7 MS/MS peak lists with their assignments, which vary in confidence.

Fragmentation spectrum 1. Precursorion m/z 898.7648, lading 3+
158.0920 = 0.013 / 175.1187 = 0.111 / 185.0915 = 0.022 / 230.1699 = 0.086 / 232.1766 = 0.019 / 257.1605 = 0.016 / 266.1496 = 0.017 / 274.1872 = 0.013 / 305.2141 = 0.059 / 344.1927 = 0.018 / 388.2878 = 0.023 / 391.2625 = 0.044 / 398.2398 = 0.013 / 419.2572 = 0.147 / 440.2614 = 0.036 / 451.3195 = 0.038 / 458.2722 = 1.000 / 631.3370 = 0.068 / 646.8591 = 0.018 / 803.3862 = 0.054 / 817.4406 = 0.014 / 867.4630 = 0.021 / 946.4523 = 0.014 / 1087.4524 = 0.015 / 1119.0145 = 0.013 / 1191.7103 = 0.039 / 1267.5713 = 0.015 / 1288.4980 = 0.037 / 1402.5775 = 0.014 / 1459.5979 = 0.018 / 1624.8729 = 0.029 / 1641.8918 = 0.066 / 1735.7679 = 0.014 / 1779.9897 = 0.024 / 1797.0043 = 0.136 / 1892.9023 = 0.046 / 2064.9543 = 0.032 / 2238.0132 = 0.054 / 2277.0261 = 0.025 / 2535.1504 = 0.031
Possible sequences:
#1 [+304.2071]-NPDGDK[+304.2071]GPW[+31.9898]C[+45.9877]YTTDPSVR (confidence 40%)
#2 none of these (confidence 60%)
Measured neutral mass: 2693.273 Da
Peak labels: y1-17 = 158.09; y1 = 175.12; internal-PS = 185.09; y2-17 = 257.16; y2 = 274.19; whole tag = 305.21; y3-17 = 344.19; a1 = 391.26; b1 = 419.26; y4-18 = 440.26; y4 = 458.27; b3 = 631.34; b7(2+) = 646.86; b5 = 803.39; internal-PDGDK[+304.2071] = 817.44; y13(2+) = 946.45; y9 = 1087.45; b14(2+) = 1119.01; y10-17 = 1288.50; y11 = 1402.58; y12 = 1459.60

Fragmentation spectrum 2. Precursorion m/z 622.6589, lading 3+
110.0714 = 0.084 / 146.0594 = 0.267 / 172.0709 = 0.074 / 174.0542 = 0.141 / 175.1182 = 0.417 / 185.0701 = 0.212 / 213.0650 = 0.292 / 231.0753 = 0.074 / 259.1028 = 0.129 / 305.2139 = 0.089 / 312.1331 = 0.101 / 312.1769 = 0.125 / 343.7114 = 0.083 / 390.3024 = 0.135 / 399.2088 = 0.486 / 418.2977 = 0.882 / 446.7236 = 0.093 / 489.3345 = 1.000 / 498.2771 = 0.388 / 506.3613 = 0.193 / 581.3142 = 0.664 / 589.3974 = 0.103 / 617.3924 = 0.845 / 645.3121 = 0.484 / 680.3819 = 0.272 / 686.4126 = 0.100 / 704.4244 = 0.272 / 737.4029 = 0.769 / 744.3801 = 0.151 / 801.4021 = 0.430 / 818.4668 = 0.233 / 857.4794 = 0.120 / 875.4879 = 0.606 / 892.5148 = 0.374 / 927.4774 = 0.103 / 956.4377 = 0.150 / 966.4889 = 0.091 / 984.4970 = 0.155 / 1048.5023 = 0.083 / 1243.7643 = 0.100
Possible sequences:
#1 (+304.21)-LAQSNGW(+3.99)GVM(+15.99)VSHR (confidence 90%)
Matched intensity: 81% | Bond coverage: 13 of 13 | Measured neutral mass: 1864.955 Da
Peak labels: imm(H) = 110.07; internal-NG = 172.07; y1 = 175.12; internal-SNG = 259.10; whole tag = 305.21; y2 = 312.18; a1 = 390.30; y3 = 399.21; b1 = 418.30; b2 = 489.33; y4 = 498.28; y5-64 = 581.31; a3 = 589.40; b3 = 617.39; y5 = 645.31; y6-64 = 680.38; b4-18 = 686.41; b4 = 704.42; y7-64 = 737.40; y6 = 744.38; y7 = 801.40; b5 = 818.47; b6-18 = 857.48; b6 = 875.49; y8-64 = 927.48; y9-64 = 984.50; y9 = 1048.50

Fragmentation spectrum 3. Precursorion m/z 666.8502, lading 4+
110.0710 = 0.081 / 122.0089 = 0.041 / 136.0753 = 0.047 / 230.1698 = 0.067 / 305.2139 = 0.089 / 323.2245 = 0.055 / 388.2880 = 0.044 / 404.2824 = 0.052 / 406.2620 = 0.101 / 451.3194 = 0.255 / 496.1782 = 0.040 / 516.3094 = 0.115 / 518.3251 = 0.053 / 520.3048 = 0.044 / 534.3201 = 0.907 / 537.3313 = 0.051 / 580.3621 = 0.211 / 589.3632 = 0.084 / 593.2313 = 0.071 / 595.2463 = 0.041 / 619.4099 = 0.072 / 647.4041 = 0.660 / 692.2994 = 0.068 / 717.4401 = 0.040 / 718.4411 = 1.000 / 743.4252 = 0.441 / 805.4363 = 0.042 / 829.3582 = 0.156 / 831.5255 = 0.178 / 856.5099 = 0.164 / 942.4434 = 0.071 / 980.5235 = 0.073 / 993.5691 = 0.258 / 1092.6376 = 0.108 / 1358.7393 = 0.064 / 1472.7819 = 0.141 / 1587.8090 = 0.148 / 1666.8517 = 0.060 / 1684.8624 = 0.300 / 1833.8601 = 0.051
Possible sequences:
#1 [+304.2071]-TQIAIC[+45.9877]PN[+0.9840]NHEVHIYEK[+304.2071] (confidence 50%)
#2 [+304.2071]-TQIAIC[+45.9877]PNN[+0.9840]HEVHIYEK[+304.2071] (confidence 35%)
These differ only in where the modification sits.
Measured neutral mass: 2663.372 Da
Peak labels, taking the likeliest candidate: imm(H) = 110.07; imm(Y) = 136.08; whole tag = 305.21; b1 = 406.26; y1 = 451.32; internal-N[+0.9840]NHE = 496.18; b2-18 = 516.31; b2 = 534.32; y2 = 580.36; internal-PN[+0.9840]NHE = 593.23; a3 = 619.41; b3 = 647.40; internal-PN[+0.9840]NHEV = 692.30; b4 = 718.44; y3 = 743.43; b5 = 831.53; y4 = 856.51; b6 = 980.52; y5 = 993.57; y6 = 1092.64; y8 = 1358.74; y9 = 1472.78; y10 = 1587.81; y11-18 = 1666.85; y11 = 1684.86; y12 = 1833.86

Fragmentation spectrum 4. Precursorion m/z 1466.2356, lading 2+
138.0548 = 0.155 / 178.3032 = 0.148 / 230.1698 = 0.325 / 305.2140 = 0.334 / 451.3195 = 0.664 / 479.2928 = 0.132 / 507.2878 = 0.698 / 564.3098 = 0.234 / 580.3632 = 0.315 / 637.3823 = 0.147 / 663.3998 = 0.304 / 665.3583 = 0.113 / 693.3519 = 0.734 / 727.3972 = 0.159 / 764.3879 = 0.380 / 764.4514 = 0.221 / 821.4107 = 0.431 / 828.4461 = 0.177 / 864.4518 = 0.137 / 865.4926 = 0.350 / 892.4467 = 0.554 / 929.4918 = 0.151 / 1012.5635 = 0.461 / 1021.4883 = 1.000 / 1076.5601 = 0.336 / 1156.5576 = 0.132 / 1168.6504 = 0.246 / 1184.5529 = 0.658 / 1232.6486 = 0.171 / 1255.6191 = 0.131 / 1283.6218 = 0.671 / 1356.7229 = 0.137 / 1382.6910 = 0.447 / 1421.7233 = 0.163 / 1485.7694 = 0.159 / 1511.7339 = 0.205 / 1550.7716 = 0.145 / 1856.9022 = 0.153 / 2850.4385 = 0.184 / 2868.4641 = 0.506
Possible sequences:
#1 (+304.21)-W(+15.99)GEAGAEYVVESTGVFTTM(+15.99)EK(+304.21) (confidence 90%)
Matched intensity: 85% | Bond coverage: 18 of 20 | Measured neutral mass: 2930.457 Da
Peak labels: whole tag = 305.21; y1 = 451.32; a1 = 479.29; b1 = 507.29; b2 = 564.31; y2 = 580.36; y3-64 = 663.40; a3 = 665.36; b3 = 693.35; y3 = 727.40; b4 = 764.39; y4-64 = 764.45; b5 = 821.41; y4 = 828.45; a6 = 864.45; y5-64 = 865.49; b6 = 892.45; y5 = 929.49; y6-64 = 1012.56; b7 = 1021.49; y6 = 1076.56; a8 = 1156.56; y8-64 = 1168.65; b8 = 1184.55; y8 = 1232.65; a9 = 1255.62; b9 = 1283.62; y10-64 = 1356.72; b10 = 1382.69; y11-64 = 1485.77; b11 = 1511.73

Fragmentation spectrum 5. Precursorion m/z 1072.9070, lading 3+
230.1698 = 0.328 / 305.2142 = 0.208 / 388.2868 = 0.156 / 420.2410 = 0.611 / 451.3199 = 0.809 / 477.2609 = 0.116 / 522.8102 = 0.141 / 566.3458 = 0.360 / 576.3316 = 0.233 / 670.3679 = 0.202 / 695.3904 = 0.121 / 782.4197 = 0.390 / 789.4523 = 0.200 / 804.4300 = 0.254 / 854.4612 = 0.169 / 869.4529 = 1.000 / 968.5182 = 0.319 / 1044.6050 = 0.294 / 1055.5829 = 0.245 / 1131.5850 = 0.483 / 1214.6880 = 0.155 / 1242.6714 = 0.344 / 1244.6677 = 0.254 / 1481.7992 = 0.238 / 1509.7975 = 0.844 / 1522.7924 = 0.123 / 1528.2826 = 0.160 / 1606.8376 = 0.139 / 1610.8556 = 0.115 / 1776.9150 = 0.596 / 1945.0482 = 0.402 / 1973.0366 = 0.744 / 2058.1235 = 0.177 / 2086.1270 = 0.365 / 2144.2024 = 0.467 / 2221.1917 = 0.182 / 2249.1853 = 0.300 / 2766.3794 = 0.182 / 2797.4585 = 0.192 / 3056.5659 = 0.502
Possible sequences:
#1 (+304.21)-DGVGRP(+15.99)GLP(+15.99)GPP(+15.99)GPP(+15.99)GPVIYVSSEDK(+304.21) (confidence 70%)
#2 none of these (confidence 30%)
Measured neutral mass: 3215.699 Da
Peak labels: whole tag = 305.21; b1 = 420.24; y1 = 451.32; b2 = 477.26; y2 = 566.35; b3 = 576.33; b11(2+) = 670.37; y3 = 695.39; y4 = 782.42; b5 = 789.45; y13(2+) = 854.46; y5 = 869.45; y6 = 968.52; b8-17 = 1055.58; y7 = 1131.59; b10 = 1242.67; y8 = 1244.67; a13 = 1481.80; b13 = 1509.80; b14 = 1606.84; y12 = 1610.86; b16 = 1776.92; a18 = 1945.05; b18 = 1973.04; a19 = 2058.12; b19 = 2086.13; a20 = 2221.19; b20 = 2249.19; b25 = 2766.38; y25 = 2797.46

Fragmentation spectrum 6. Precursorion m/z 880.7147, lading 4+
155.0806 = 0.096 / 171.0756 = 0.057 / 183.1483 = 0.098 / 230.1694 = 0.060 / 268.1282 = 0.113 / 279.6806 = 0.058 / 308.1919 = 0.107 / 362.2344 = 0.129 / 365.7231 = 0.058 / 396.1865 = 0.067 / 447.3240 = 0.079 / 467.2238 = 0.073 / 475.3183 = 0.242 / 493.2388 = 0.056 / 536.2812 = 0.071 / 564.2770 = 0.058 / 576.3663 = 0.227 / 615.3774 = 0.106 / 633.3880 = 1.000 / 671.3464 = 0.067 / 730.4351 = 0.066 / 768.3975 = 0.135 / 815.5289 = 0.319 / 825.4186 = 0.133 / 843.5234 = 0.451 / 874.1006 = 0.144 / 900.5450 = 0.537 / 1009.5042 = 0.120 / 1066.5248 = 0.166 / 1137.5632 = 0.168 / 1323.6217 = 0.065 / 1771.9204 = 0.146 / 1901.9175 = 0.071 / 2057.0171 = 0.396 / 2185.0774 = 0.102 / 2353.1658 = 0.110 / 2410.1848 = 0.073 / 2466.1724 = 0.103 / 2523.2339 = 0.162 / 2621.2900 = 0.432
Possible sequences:
#1 (+304.21)-GLTGPIGPP(+15.99)GP(+15.99)AGAP(+15.99)GDK(+304.21)GEAGPSGPP(+15.99)GPTGAR (confidence 55%)
#2 none of these (confidence 45%)
Measured neutral mass: 3518.830 Da
Peak labels: internal-GP = 155.08; internal-P(+15.99)G = 171.08; internal-GPP(+15.99) = 268.13; b1 = 362.23; a2 = 447.32; b2 = 475.32; b3 = 576.37; b4-18 = 615.38; b4 = 633.39; y7 = 671.35; b5 = 730.44; y8 = 768.40; a6 = 815.53; y9 = 825.42; b6 = 843.52; y26(3+) = 874.10; b7 = 900.55; y11 = 1009.50; y12 = 1066.52; y13 = 1137.56; y15 = 1323.62; y23 = 2353.17; y24 = 2410.18; y25 = 2523.23

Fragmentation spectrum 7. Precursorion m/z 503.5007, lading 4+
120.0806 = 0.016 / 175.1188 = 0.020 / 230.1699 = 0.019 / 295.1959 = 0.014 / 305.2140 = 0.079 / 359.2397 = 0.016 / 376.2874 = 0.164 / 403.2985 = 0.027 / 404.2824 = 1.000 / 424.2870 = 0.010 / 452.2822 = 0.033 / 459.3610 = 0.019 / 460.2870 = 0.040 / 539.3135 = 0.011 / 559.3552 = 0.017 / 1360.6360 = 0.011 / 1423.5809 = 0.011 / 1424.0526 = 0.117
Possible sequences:
#1 (+304.21)-FSNEEIAM(+15.99)ATVTALR with a calcium ion in place of two protons (+37.947 Da) (unlocalised) (confidence 40%)
#2 none of these (confidence 60%)
Measured neutral mass: 2009.974 Da
Peak labels: imm(F) = 120.08; y1 = 175.12; whole tag = 305.21; y3 = 359.24; a1 = 424.29; b1 = 452.28; y4 = 460.29; b2 = 539.31; y5 = 559.36

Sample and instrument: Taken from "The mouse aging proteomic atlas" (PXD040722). Species sampled: Mus musculus. Enzymatic digestion was performed using trypsin. Measured on Orbitrap Fusion Lumos.